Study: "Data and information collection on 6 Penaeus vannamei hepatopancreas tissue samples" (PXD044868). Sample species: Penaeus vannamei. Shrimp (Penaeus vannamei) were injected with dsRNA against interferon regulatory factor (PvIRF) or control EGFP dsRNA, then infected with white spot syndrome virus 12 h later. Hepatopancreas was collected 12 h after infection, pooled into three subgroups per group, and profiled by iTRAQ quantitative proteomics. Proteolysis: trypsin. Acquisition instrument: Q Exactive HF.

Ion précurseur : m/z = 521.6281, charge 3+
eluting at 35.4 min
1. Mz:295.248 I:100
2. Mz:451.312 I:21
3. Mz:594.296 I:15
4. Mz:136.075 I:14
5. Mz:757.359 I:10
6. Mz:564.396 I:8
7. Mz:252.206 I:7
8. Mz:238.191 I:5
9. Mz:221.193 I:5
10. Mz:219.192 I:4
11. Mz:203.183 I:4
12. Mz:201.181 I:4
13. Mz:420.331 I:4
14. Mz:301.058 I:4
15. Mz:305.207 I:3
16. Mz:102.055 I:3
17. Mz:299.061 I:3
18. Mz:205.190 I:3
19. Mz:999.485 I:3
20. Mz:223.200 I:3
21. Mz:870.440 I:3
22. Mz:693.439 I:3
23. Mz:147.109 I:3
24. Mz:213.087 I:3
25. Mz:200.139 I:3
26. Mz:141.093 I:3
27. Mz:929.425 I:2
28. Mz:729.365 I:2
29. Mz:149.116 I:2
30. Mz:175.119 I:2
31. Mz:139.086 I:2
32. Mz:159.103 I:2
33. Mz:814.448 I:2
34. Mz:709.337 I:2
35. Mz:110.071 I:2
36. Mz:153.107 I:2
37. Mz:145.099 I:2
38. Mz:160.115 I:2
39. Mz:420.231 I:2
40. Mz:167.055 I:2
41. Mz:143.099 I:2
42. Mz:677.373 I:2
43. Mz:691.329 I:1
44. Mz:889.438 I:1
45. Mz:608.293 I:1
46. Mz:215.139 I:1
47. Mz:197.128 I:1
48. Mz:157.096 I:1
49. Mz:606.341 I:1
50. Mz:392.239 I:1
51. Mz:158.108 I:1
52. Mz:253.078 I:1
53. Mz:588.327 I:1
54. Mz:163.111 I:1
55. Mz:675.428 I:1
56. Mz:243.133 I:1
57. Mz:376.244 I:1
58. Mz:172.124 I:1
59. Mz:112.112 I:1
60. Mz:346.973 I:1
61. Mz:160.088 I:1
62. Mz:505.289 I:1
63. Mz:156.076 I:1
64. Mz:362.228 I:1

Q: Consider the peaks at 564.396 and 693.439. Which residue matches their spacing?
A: The residue matching the gap of 129.043 is glutamate (E), residue mass 129.043.

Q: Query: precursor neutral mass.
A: By the relation M = (m/z − 1.00728) × 3, M is 1561.862 Da.

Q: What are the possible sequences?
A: [iTRAQ8plex]-SSDYLEIK[iTRAQ8plex]
Confidence: very likely, 90%

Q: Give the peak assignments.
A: 451.312 is y(1); 564.396 is y(2); 693.439 is y(3); 392.239 is b(1); 594.296 is b(3); 757.359 is b(4); 870.440 is b(5); 999.485 is b(6); 675.428 is y(3)-H2O; 729.365 is a(4); 102.055 is Imm-E; 136.075 is Imm-Y; 305.207 is tag ion

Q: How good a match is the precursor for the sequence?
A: Taking 521.6344 as the calculated m/z, the error equals -12.0 ppm.

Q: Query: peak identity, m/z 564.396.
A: m/z: 564.396 | Ion: y(2) | Description: the last 2 residues (IK), charge 1+

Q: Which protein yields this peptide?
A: Putative triacylglycerol lipase (C7M84_014708, A0A3R7PD87), residues 606 to 613.

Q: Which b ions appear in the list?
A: b1, b3, b4, b5 and b6.